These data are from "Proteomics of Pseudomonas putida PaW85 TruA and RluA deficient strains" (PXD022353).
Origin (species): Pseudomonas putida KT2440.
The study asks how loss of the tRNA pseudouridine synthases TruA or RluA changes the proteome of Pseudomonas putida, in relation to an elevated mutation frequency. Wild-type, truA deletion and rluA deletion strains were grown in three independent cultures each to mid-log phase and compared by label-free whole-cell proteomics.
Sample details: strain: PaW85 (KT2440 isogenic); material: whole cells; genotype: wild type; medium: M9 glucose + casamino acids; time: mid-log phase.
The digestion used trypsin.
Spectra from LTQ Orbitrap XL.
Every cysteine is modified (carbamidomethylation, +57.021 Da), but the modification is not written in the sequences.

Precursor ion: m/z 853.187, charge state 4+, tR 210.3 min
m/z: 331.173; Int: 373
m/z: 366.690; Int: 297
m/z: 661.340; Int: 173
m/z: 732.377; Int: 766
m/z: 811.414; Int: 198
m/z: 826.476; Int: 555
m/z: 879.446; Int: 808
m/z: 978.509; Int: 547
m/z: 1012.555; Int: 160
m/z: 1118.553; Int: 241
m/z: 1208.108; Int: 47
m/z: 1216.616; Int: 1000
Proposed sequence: HGAPLQGAFVPVSENGALLDTDAHWPLQLAER (low)
Precursor neutral mass: 3408.719 Da
Peaks accounted for: 331.17 b7++, 366.69 b8++, 661.34 b7+, 732.38 b8+, 811.41 y22+++, 826.48 y7+, 879.45 b9+, 978.51 b10+, 1012.56 y8+, 1118.55 y20++, 1208.11 y22-NH3++, 1216.62 y22++